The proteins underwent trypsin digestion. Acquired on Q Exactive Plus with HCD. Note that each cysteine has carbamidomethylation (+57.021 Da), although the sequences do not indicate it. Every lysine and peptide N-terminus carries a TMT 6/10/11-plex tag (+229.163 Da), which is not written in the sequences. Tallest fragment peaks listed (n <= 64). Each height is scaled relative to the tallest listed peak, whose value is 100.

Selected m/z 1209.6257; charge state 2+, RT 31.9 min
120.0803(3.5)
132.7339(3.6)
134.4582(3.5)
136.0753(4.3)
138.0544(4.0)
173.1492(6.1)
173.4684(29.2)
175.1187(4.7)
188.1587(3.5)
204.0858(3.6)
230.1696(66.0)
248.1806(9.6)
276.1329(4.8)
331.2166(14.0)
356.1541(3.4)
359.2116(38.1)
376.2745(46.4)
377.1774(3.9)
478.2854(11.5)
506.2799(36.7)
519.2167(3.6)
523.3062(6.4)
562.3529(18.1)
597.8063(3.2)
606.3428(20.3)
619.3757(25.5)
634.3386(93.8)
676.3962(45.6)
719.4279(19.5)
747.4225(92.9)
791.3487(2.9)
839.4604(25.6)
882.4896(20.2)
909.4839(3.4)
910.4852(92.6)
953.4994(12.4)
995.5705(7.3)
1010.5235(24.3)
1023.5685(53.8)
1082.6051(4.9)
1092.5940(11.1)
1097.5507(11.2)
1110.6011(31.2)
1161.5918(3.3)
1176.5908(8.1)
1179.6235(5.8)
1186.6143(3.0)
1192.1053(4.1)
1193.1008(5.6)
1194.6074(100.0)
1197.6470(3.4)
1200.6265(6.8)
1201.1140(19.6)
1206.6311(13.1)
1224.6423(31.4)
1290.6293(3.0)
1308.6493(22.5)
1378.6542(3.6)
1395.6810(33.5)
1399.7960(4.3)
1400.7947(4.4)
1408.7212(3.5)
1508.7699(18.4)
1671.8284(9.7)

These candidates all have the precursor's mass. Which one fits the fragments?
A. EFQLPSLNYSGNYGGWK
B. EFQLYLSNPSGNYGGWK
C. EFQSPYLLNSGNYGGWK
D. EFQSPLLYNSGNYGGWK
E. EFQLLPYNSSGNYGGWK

Choose B, EFQLYLSNPSGNYGGWK.

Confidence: 0.99
Peaks accounted for:
  376.2745 y1
  562.3529 y2
  619.3757 y3
  676.3962 y4
  839.4604 y5
  953.4994 y6
  1010.5235 y7
  1097.5507 y8
  1194.6074 y9
  597.8063 y9++
  1308.6493 y10
  1395.6810 y11
  1508.7699 y12
  1671.8284 y13
  359.2116 b1
  506.2799 b2
  634.3386 b3
  747.4225 b4
  910.4852 b5
  1023.5685 b6
  1110.6011 b7
  1224.6423 b8
  1408.7212 b10
  1176.5908 y9-H2O
  1290.6293 y10-H2O
  1378.6542 y11-NH3
  1092.5940 b7-H2O
  1206.6311 b8-H2O
  331.2166 a1
  478.2854 a2
  606.3428 a3
  719.4279 a4
  882.4896 a5
  995.5705 a6
  1082.6051 a7
  1200.6265 precursor-H2O++
  1201.1140 precursor-NH3++
  276.1329 int(FQ)
  356.1541 int(NPSG)
  519.2167 int(PSGNY)
  120.0803 imm F
  136.0753 imm Y
  230.1696 tag ion